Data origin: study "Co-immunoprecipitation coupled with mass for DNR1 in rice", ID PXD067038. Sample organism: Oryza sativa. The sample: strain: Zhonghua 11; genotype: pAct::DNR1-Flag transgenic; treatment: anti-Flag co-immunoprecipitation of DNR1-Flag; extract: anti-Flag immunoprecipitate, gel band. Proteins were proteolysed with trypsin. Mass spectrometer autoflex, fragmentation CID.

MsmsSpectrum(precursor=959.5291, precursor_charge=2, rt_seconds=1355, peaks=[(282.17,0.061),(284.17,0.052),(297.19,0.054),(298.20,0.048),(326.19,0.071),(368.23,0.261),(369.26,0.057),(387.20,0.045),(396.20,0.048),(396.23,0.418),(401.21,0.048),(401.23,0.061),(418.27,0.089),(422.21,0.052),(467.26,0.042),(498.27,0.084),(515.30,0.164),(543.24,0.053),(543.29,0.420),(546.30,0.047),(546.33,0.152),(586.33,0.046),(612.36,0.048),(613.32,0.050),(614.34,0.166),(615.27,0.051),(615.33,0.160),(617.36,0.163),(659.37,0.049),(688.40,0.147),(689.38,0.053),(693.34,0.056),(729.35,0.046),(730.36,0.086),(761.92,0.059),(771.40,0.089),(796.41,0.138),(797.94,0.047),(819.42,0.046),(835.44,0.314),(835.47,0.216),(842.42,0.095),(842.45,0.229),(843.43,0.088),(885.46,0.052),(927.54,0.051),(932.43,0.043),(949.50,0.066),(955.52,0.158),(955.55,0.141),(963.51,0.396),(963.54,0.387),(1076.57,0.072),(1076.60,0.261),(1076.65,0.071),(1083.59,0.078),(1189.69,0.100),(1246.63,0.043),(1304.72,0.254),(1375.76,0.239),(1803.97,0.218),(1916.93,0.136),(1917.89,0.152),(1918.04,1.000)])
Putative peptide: GGPIAFADLIQFAAQSALK [0.99]
Mods: none
Theoretical neutral mass: 1917.0360 Da
Mass error: +4.0 ppm
Measured neutral mass: 1917.044 Da
Order not fixed by the main ion series: P3-A5, S16-K19
Peak labels:
a5+: 368.23
b5+: 396.23
y4-NH3+: 401.23
y4+: 418.27
b6+: 543.29
y5+: 546.33
a7+: 586.33
b7+: 614.34
y6+: 617.36
y7+: 688.40
b8+: 729.35
y14++: 761.92
y8+: 835.47
b9+: 842.45
b10+: 955.52
y9+: 963.51
y10+: 1076.60
b11+: 1083.59
y11+: 1189.69
y12+: 1304.72
y13+: 1375.76
y17+: 1803.97
p+: 1918.04